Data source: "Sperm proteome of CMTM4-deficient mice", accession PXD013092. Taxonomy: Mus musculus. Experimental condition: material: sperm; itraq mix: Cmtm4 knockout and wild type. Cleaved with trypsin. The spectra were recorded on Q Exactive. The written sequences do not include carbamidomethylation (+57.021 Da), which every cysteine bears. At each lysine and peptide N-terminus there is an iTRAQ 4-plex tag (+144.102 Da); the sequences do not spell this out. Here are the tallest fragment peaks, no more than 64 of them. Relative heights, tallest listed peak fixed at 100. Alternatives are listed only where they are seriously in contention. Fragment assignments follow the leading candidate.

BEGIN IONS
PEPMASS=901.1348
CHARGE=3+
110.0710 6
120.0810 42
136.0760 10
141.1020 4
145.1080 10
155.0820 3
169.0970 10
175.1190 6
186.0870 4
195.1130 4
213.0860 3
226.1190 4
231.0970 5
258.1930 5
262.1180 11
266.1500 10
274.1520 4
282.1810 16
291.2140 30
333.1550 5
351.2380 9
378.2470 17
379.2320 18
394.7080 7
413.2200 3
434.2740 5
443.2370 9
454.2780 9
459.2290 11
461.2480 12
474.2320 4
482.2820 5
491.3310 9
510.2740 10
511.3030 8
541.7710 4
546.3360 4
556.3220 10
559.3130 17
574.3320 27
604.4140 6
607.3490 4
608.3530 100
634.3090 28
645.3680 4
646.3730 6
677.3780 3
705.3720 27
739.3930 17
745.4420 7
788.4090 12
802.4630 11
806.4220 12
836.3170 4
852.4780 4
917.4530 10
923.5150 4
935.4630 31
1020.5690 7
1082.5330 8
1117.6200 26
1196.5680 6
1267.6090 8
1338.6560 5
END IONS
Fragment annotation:
| m/z | ion |
|---|---|
| 291.2140 | y1+ +K |
| 454.2780 | y2+ +Y |
| 511.3030 | y3+ +G |
| 608.3530 | y4+ +P |
| 739.3930 | y5+ +M |
| 852.4780 | y6+ +L |
| 923.5150 | y7+ +A |
| 1020.5690 | y8+ +P |
| 1117.6200 | y9+ +P |
| 559.3130 | y9++ |
| 461.2480 | b4+ |
| 574.3320 | b5+ +L |
| 705.3720 | b6+ +M |
| 806.4220 | b7+ +T |
| 935.4630 | b8+ +E |
| 1082.5330 | b9+ +F |
| 1196.5680 | b10+ +N |
| 1267.6090 | b11+ +A |
| 1338.6560 | b12+ +A |
| 443.2370 | b4-H2O+ |
| 556.3220 | b5-H2O+ |
| 788.4090 | b7-H2O+ |
| 917.4530 | b8-H2O+ |
| 546.3360 | a5+ |
| 677.3780 | a6+ |
| 141.1020 | int PA-CO |
| 155.0820 | int PG |
| 169.0970 | int PA |
| 186.0870 | int NA |
| 195.1130 | int PP |
| 213.0860 | int TE-H2O |
| 231.0970 | int TE |
| 262.1180 | int FN |
| 266.1500 | int PPA |
| 282.1810 | int PAL |
| 333.1550 | int FNA |
| 379.2320 | int PPAL |
| 413.2200 | int PALM |
| 510.2740 | int PPALM |
| 120.0810 | immonium F |
| 136.0760 | immonium Y |
| 145.1080 | tag ion |
Proposed peptide: SAGTLMTEFNAAFVPPALMPGYK [very high]
Mods: only the fixed ones | Error: -2.7 ppm | Explained intensity: 78% | Observed mass: 2700.383 Da